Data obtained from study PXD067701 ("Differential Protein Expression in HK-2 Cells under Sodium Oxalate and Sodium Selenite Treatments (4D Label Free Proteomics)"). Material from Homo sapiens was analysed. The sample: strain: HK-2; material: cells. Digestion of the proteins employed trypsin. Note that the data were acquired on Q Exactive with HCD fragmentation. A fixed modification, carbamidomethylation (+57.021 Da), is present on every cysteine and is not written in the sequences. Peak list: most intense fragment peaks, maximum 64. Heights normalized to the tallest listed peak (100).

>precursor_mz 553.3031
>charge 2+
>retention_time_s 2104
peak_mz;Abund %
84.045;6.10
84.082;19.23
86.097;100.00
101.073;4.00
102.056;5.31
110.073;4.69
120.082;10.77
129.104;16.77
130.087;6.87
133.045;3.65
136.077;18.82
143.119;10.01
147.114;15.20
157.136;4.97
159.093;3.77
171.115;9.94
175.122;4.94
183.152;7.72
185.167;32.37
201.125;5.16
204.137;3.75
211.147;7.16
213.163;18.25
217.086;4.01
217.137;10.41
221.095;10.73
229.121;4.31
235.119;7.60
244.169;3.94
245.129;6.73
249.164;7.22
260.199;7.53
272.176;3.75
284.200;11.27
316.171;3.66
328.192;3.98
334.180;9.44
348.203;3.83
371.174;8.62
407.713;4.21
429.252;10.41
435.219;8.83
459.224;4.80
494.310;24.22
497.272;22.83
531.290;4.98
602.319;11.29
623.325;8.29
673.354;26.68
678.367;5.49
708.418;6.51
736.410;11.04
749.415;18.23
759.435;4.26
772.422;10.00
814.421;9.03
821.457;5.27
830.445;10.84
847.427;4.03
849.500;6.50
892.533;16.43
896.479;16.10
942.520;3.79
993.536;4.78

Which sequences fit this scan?
YGLVAAMQPR
Confidence in the match: near certain, 99%

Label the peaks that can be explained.
84.045 → imm(Q-17)
86.097 → imm(L/I)
101.073 → imm(Q)
136.077 → imm(Y)
175.122 → y1
221.095 → b2
272.176 → y2
284.200 → internal LVA
316.171 → b3-18
334.180 → b3
602.319 → y5
673.354 → y6
772.422 → y7
942.520 → y9

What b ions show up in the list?
b2 and b3.

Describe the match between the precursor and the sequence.
Compared with the calculated m/z (553.2948), the error amounts to +15.0 ppm.

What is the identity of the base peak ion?
Peak m/z 86.097 -> imm(L/I): the immonium ion of leucine or isoleucine.